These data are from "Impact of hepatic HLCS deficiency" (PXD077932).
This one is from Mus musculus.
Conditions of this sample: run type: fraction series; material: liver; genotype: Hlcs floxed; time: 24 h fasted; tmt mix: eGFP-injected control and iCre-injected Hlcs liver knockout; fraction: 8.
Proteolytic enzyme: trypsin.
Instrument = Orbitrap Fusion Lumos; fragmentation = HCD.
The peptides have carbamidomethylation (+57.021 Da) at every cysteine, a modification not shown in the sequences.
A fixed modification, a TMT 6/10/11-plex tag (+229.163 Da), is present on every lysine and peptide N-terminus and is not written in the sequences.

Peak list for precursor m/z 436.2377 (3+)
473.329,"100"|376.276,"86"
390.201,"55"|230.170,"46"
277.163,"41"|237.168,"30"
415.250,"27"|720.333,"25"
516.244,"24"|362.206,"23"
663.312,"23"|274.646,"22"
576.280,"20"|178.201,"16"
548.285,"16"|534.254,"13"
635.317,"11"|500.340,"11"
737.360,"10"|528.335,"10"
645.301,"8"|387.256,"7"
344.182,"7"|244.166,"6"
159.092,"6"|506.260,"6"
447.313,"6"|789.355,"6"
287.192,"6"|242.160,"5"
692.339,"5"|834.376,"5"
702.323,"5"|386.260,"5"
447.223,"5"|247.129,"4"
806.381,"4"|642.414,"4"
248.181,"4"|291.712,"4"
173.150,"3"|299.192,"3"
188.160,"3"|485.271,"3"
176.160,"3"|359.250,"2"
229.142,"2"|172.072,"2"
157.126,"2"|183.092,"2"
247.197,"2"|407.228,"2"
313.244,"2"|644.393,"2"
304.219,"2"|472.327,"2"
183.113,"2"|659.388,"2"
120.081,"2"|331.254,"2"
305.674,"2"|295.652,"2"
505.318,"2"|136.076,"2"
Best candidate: CWSGNPK
Assignment confidence: 99%
Alternatives: -
Monoisotopic mass: 1305.6905 Da; Mass error: +0.6 ppm; Share of listed intensity explained: 62%; Cleavages seen: 6 of 6; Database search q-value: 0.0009; Organism: Mus musculus; Residues the ladder does not order: none
Matched peaks: y(2) 473.329, y(1) 376.276, b(1) 390.201, tag ion 230.170, y(2)^2 237.168, b(4) 720.333, a(1) 362.206, b(3) 663.312, b(2) 576.280, a(2) 548.285, a(3) 635.317, b(3)-H2O 645.301, W immonium 159.092, a(4) 692.339, b(5) 834.376, b(4)-H2O 702.323, a(5) 806.381, y(1)-NH3 359.250, internal GN 172.072, y(4) 644.393